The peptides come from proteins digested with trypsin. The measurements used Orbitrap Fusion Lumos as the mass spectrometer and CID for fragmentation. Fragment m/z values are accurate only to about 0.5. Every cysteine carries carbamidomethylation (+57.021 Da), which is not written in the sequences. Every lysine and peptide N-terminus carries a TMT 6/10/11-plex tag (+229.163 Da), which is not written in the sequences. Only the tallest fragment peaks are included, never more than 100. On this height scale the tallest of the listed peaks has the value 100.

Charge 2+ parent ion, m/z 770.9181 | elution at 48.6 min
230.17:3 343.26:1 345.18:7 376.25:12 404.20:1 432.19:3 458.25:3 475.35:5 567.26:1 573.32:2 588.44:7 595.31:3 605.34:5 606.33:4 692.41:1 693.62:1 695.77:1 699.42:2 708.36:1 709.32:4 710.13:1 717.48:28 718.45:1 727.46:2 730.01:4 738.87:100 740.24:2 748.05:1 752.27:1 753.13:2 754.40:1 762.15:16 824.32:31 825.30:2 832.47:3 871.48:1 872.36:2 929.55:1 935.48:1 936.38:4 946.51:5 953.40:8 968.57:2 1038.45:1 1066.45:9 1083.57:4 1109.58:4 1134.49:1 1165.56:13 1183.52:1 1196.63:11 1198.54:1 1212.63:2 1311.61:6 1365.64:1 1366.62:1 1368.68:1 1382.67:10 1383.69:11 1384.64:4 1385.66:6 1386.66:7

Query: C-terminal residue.
That is lysine (K).

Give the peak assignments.
b1 345.18
y1 376.25
b2 432.19
y2-NH3 458.25
y2 475.35
y3 588.44
b3 595.31
y4-H2O 699.42
b4 709.32
b4 isotope 710.13
y4 717.48
y4 isotope 718.45
p-H2O++ 762.15
b5 824.32
b5 isotope 825.30
y5 832.47
b6-NH3 936.38
y6 946.51
b6 953.40
b7 1066.45
y7 1109.58
b8 1165.56
y8 1196.63

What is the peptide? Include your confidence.
DSYNDELVK
Probability: 99%